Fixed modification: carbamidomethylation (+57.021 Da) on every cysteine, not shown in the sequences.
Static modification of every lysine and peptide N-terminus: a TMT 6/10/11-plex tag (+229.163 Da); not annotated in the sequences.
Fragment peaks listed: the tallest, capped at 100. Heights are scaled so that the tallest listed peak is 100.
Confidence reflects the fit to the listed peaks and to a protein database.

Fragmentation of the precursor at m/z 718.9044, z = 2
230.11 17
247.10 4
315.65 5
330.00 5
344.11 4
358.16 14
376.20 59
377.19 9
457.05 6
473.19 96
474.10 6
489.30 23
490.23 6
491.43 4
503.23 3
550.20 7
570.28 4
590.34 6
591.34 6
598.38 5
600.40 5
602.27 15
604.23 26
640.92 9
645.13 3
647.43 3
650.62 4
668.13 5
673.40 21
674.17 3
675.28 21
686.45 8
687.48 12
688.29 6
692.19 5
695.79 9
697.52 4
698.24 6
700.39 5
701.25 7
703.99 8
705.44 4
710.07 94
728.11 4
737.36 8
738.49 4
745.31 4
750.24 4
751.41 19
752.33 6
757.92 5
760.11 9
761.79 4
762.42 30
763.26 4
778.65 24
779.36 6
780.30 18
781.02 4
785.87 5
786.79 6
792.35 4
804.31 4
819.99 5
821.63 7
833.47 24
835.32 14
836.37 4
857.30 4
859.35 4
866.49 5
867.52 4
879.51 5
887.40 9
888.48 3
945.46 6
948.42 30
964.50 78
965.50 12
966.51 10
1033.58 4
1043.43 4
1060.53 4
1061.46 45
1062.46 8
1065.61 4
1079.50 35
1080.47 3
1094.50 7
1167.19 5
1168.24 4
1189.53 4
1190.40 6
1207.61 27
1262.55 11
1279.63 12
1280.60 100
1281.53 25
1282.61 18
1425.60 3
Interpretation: QDMACLLK
Estimated probability: 0.99
Lower-ranked matches: -
PTMs: only the fixed ones
Molecular formula: C56[13C]8H111N13[15N]2O17S2
Calculated monoisotopic mass: 1435.7933 Da
Precursor mass error: +0.7 ppm
Explained intensity: 50%
Cleavages seen: 7 of 7
Measured neutral mass: 1435.794 Da
Stretches of unproven order: none
Peak identities:
* 473.19 = b2
* 710.07 = precursor-H2O++
* 964.50 = y6
* 376.20 = y1
* 1061.46 = b7
* 1079.50 = y7
* 948.42 = b6
* 762.42 = y4
* 604.23 = b3
* 833.47 = y5
* 489.30 = y2
* 675.28 = b4
* 602.27 = y3
* 358.16 = b1
* 835.32 = b5
* 965.50 = y6 13C
* 377.19 = y1 13C
* 490.23 = y2 13C
* 474.10 = b2 13C
* 836.37 = b5 13C
* 763.26 = y4 13C
* 1043.43 = b7-H2O
* 1080.47 = y7 13C

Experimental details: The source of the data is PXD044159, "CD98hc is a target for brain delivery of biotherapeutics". Material from Homo sapiens was analysed. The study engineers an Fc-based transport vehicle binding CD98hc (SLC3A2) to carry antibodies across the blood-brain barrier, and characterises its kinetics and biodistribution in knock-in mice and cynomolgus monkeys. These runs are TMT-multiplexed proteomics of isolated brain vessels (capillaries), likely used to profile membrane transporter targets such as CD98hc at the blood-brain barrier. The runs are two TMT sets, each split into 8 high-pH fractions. Brain capillaries lysed in DDM buffer, sonicated, reduced/alkylated, TCA-precipitated, LysC/trypsin digested, TMT 10-plex labelled, pooled, high-pH reversed-phase fractionated into 8 fractions; LC-MS2/MS3 on Orbitrap Fusion. Cleavage enzyme: trypsin. Run on Orbitrap Fusion, fragmented with CID. Fragment tolerance: 0.5 m/z.